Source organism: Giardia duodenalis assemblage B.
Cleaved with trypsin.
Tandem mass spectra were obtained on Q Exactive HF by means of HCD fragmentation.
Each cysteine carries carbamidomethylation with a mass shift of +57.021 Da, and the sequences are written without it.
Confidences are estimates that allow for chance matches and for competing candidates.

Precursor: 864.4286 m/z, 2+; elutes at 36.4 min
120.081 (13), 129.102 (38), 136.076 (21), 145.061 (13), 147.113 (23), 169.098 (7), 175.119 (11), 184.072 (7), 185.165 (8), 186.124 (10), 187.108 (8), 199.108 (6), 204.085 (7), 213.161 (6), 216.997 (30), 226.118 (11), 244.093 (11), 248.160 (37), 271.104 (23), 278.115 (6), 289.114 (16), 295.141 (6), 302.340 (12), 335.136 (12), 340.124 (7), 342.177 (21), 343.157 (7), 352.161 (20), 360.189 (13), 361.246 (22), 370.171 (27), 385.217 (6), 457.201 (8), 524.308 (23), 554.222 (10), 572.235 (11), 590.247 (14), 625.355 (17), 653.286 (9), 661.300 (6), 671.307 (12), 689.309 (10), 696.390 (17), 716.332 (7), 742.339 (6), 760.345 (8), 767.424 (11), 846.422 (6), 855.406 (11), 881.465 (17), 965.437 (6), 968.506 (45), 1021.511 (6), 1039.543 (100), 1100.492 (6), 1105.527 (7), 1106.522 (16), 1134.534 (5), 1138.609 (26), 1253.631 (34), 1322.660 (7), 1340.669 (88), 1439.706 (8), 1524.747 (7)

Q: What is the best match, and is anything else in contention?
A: GSGSVSDVASNAATYITK 99%

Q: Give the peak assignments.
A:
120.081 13 unassigned
129.102 38 y1-H2O
136.076 21 imm Y
145.061 13 b2
147.113 23 y1
169.098 7 int. SV-H2O
175.119 11 unassigned
184.072 7 b3-H2O
185.165 8 unassigned
186.124 10 unassigned
187.108 8 int. SV
199.108 6 unassigned
204.085 7 unassigned
213.161 6 unassigned
216.997 30 unassigned
226.118 11 unassigned
244.093 11 unassigned
248.160 37 y2
271.104 23 b4-H2O
278.115 6 unassigned
289.114 16 b4
295.141 6 unassigned
302.340 12 unassigned
335.136 12 unassigned
340.124 7 unassigned
342.177 21 unassigned
343.157 7 unassigned
352.161 20 unassigned
360.189 13 unassigned
361.246 22 y3
370.171 27 b5-H2O
385.217 6 unassigned
457.201 8 b6-H2O
524.308 23 y4
554.222 10 unassigned
572.235 11 b7-H2O
590.247 14 b7
625.355 17 y5
653.286 9 unassigned
661.300 6 unassigned
671.307 12 unassigned
689.309 10 b8
696.390 17 y6
716.332 7 unassigned
742.339 6 b9-H2O
760.345 8 b9
767.424 11 y7
846.422 6 unassigned
855.406 11 unassigned
881.465 17 y8
965.437 6 unassigned
968.506 45 y9
1021.511 6 unassigned
1039.543 100 y10
1100.492 6 unassigned
1105.527 7 unassigned
1106.522 16 unassigned
1134.534 5 unassigned
1138.609 26 y11
1253.631 34 y12
1322.660 7 y13-H2O
1340.669 88 y13
1439.706 8 unassigned
1524.747 7 unassigned

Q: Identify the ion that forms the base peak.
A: The peak at m/z 1039.543 is the ion y10, which here means the last 10 residues (ASNAATYITK), charge 1+.